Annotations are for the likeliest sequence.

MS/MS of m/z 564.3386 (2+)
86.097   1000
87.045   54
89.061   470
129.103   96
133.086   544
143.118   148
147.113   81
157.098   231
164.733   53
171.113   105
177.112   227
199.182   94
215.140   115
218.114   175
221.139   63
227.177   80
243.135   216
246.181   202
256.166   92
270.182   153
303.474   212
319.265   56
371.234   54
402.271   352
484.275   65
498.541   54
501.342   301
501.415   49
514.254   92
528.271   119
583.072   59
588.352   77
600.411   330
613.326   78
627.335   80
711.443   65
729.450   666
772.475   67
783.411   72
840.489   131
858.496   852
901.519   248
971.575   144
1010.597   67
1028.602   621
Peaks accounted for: 86.097 imm. L/I; 129.103 a2; 143.118 int(GL-CO); 147.113 y1; 157.098 b2; 171.113 int(GL); 215.140 int(LE-CO); 243.135 int(LE); 246.181 y2; 256.166 int(VVG); 270.182 b3; 402.271 y4; 501.342 y5; 528.271 b5; 600.411 y6; 627.335 b6; 711.443 y7-H2O; 729.450 y7; 840.489 y8-H2O; 858.496 y8; 971.575 y9; 1010.597 y10-H2O; 1028.602 y10
Call: VGLEEVVGVVK (high)
Modified residues: none | Calculated mass: 1126.6598 Da | Share of listed intensity explained: 68% | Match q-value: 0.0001 | Protein's organism: Drosophila melanogaster | Neutral mass: 1126.663 Da | Stretches of unproven order: G8-V9

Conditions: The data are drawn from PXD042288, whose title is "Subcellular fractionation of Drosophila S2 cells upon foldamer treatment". Source species: Drosophila melanogaster. Experimental condition: material: cultured cells; medium: Schneider's Drosophila medium; time: 48 h. Digest: trypsin. Tandem mass spectra were obtained on Q Exactive HF by means of HCD fragmentation.